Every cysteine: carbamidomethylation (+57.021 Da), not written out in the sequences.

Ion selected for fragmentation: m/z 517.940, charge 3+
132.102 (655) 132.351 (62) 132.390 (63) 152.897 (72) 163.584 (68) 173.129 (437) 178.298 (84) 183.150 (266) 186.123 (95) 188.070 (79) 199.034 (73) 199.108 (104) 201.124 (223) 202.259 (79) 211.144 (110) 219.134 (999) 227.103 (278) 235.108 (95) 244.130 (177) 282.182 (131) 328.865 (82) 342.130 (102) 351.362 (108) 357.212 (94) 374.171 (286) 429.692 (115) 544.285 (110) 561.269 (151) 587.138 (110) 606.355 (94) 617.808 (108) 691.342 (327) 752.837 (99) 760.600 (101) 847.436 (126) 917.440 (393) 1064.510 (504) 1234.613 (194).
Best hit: GKKDFDPEFIGVSL - 99%
PTMs: none
Chemical formula: C72H110N16O22
Share of listed intensity explained: 63%
Bonds covered: 7 of 13
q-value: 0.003
Protein: TPR_REGION domain-containing protein (ddl-3, Q9XW00)
Peptide ends: one end was not made by the enzyme
Order taken from the database: G1-K2, K3-D6, P7-E8, I10-G11
Marked peaks: 219.13: y2; 132.10: y1; 1064.51: b9; 917.44: b8; 691.34: b6; 374.17: internal PEF; 227.10: internal PE; 201.12: y2-H2O; 1234.61: b11; 244.13: internal KD; 617.81: b11++; 199.11: internal PE-CO; 342.13: internal DPE; 186.12: b2; 357.21: y4-H2O

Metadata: organism=Caenorhabditis elegans. Sample details: strain: syp-4::ha(ie29); gfp::cosa-1(meIs8); genotype: HA-tagged SYP-4, GFP-tagged COSA-1; material: meiotic nuclei from germline; time: young adult (48 hours after L1); medium: peptone-enriched nematode growth medium with E. coli OP50; treatment: bait: anti-HA antibody (SYP-4::HA); extract: anti-HA immunoprecipitation, in-gel digestion. The enzyme used for digestion was chymotrypsin.